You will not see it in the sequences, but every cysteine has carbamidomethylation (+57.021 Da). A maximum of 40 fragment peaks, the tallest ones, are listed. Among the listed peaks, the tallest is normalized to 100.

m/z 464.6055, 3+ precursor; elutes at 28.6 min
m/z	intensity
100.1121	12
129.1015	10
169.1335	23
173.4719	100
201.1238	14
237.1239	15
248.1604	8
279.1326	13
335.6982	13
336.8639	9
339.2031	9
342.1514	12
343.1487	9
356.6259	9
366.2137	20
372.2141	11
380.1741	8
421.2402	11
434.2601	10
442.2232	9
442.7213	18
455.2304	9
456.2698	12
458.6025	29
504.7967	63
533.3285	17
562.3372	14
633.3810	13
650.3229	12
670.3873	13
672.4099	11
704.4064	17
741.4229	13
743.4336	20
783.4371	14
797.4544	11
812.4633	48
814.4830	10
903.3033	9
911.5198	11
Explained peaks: 129.1015: y1-H2O; 248.1604: y2; 335.6982: y6^2; 339.2031: internal-PVAA; 366.2137: b4-H2O; 421.2402: b9-H2O^2; 434.2601: y4; 456.2698: y9^2; 458.6025: parent-H2O^3; 504.7967: y10^2; 533.3285: y5; 562.3372: b6-H2O; 670.3873: y6; 704.4064: b8-H2O; 741.4229: y7; 812.4633: y8; 911.5198: y9
Putative peptide: QAALPVAAHVVSTK (confidence 99%)
Calculated mass: 1390.7932 Da; Precursor mass error: +1.0 ppm; Share of listed intensity explained: 46%; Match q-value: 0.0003; Protein: 60S ribosomal protein L21 (rpl21b, B6JXL3); Protein positions: 131-144; Stretches of unproven order: Q1-L4, V11-S12, T13-K14

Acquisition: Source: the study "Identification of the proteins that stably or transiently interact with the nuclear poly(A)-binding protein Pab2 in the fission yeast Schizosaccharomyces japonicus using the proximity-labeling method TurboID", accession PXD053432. The biological material was derived from Schizosaccharomyces japonicus. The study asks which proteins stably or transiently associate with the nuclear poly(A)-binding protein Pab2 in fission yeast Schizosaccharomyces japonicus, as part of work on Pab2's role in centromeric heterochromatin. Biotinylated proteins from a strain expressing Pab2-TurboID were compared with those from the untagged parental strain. Sample conditions: material: vegetative cells; genotype: Pab2-TurboID fusion; treatment: bait: Pab2-TurboID proximity labeling; extract: streptavidin enrichment of biotinylated proteins. The sample was digested using trypsin. Fragmentation by HCD; spectra measured on Orbitrap Fusion.